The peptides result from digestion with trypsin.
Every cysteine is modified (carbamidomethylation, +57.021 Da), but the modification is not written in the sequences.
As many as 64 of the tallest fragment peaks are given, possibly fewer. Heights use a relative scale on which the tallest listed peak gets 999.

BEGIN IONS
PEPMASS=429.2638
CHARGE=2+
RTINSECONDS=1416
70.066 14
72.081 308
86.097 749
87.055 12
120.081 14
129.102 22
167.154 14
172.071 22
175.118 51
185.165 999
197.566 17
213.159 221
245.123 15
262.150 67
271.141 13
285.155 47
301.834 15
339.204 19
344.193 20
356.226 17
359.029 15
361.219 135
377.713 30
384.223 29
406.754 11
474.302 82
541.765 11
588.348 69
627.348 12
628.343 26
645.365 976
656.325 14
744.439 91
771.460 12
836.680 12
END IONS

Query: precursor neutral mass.
Taking the proton mass 1.00728 off the m/z and then multiplying by 2 gives 856.513 Da.

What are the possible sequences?
LVGNIVSR
Confidence: 99%

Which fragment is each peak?
72.081 is imm V; 86.097 is imm L/I; 87.055 is imm N; 172.071 is int(GN); 175.118 is y1; 185.165 is a2; 213.159 is b2; 245.123 is y2-NH3; 262.150 is y2; 271.141 is int(VGN); 285.155 is int(GNI); 344.193 is y3-NH3; 356.226 is a4; 361.219 is y3; 384.223 is b4; 474.302 is y4; 588.348 is y5; 628.343 is y6-NH3; 645.365 is y6; 744.439 is y7